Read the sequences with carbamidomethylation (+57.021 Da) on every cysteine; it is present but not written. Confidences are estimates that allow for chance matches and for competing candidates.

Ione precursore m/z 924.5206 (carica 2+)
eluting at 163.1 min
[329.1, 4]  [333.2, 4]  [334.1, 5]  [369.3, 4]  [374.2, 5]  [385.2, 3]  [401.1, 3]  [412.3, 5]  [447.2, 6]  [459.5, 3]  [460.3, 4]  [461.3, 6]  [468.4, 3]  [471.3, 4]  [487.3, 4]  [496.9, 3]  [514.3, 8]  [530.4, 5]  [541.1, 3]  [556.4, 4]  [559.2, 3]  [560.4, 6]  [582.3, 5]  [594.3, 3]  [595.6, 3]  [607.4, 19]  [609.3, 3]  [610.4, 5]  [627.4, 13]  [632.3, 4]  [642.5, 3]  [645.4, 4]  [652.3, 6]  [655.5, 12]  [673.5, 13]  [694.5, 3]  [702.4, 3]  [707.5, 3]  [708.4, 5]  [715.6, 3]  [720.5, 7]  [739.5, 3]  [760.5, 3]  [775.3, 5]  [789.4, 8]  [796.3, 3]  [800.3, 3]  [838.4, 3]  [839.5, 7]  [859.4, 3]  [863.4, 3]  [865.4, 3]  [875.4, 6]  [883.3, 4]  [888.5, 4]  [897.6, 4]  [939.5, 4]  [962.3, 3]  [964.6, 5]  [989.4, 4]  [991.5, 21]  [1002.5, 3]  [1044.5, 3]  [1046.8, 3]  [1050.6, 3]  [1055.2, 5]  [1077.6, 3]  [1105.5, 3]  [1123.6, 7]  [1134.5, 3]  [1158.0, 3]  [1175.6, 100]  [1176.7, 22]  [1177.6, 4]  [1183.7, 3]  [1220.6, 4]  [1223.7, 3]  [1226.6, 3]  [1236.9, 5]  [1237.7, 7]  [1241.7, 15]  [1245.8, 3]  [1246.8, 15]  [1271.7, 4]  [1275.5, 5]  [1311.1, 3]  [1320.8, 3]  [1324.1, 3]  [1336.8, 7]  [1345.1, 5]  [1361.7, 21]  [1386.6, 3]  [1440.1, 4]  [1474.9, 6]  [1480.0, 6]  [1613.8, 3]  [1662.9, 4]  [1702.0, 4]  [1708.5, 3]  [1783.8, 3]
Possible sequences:
  FLILDAPSPSSLPTYVK - confident
Mods: none | Elemental formula: C88H138N18O25 | Error: +10.1 ppm | Intensity explained: 47% | Bond coverage: 8 of 16 | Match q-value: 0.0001 | Source protein: Protein tyrosine phosphatase PRL-1 (CGC20_36365, A0A3S7WTS0) | Species: Leishmania donovani
Peak assignments:
  374.2 b(3)
  607.4 y(5)
  645.4 a(6)
  655.5 b(6)-18
  673.5 b(6)
  702.4 y(6)-18
  720.5 y(6)
  789.4 y(7)-18
  839.5 b(8)-18
  991.5 y(9)
  1175.6 y(11)
  1176.7 y(11) isotope
  1223.7 b(12)-18
  1241.7 b(12)
  1246.8 y(12)
  1320.8 b(13)-18
  1361.7 y(13)
  1474.9 y(14)
  1702.0 b(16)

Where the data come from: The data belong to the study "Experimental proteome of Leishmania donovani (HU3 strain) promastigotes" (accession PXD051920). Organism of origin: Leishmania donovani. Deep proteome profiling of Leishmania donovani HU3 promastigotes used for proteogenomic re-annotation of the genome, including new protein-coding genes, N-terminal extensions and post-translational modifications. A single cultured sample was digested by different procedures (S-Trap or in-gel, trypsin or chymotrypsin) and analysed by LC-MS/MS; there are no experimental groups. The sample: strain: HU3; material: promastigote cells; time: mid-logarithmic growth phase; medium: RPMI with 10% fetal bovine serum and hemin. Cleavage enzyme: trypsin. What were the spectra measured on? LTQ Orbitrap Velos. Fragment tolerance: 0.5 m/z.